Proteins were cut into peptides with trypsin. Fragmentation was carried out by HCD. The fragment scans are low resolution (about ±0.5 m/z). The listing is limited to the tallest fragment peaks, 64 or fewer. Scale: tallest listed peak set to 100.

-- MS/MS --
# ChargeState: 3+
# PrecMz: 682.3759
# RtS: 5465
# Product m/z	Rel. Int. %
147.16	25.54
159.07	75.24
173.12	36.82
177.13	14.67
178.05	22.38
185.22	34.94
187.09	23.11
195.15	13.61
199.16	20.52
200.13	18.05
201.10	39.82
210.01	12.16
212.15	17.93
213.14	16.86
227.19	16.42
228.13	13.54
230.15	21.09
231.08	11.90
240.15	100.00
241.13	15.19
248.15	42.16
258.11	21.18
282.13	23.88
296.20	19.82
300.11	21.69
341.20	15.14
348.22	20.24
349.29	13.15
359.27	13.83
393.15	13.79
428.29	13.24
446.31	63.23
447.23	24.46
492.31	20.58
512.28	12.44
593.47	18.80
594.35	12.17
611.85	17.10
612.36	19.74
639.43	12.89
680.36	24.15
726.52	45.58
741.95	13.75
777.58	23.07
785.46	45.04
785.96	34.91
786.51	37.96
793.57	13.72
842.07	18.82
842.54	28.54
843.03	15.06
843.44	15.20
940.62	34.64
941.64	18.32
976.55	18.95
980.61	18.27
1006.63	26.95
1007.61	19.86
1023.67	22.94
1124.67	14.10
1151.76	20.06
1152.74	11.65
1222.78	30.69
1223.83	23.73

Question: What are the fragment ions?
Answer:
ion	m/z
y1 +K	147.16
y2 +T	248.15
b3 +HRV	393.15
b9	1023.67
b14++	785.96
y2-H2O	230.15
y8-NH3	842.54
b9++ or y9++	512.28

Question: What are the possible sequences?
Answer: HRVSQLSSQYLALSNLTK
Posterior probability: 0.95